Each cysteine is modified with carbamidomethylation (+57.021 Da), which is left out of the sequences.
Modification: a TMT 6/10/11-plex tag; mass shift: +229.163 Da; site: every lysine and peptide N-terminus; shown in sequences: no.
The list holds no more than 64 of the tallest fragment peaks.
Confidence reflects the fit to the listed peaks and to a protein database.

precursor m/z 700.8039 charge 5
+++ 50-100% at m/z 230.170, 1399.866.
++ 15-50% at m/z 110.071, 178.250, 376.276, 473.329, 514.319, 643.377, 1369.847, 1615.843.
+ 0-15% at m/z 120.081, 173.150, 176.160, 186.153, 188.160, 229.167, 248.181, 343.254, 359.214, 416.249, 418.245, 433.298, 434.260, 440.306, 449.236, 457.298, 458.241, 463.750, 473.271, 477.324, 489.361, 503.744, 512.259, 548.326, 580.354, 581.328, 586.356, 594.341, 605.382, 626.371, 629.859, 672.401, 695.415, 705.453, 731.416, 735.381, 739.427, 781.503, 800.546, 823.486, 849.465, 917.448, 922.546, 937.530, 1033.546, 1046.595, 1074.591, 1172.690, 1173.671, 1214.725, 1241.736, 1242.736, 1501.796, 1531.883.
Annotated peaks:
m/z 376.276: y1 +K
m/z 731.416: y4 +PEE
m/z 580.354: y6^2+ +AK
m/z 1369.847: y8 +PL
m/z 823.486: b5
m/z 937.530: b6 +N
m/z 1074.591: b7 +H
m/z 594.341: b8^2+ +L
m/z 629.859: b9^2+ +A
m/z 1501.796: b11 +EN
m/z 1615.843: b12 +N
m/z 1046.595: a7
m/z 110.071: immonium H
m/z 120.081: immonium F
m/z 230.170: whole tag
Candidate: TELHLNHLAENNVFGIVPLAKPEEK, 0.90
PTMs: only the fixed ones
Calculated monoisotopic mass: 3498.9807 Da
Source protein: Unconventional myosin-XVIIIa (MYO18A, Q92614)
Measured neutral mass: 3498.983 Da

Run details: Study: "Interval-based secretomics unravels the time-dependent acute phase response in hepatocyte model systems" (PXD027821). The origin of the sample is Homo sapiens. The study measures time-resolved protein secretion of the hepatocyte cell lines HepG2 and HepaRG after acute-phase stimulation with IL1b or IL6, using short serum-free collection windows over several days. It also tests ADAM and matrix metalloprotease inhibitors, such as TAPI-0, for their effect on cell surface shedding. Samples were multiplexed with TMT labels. The sample: material: secretome (cell culture supernatant). For digestion, trypsin was used. Acquired on Q Exactive.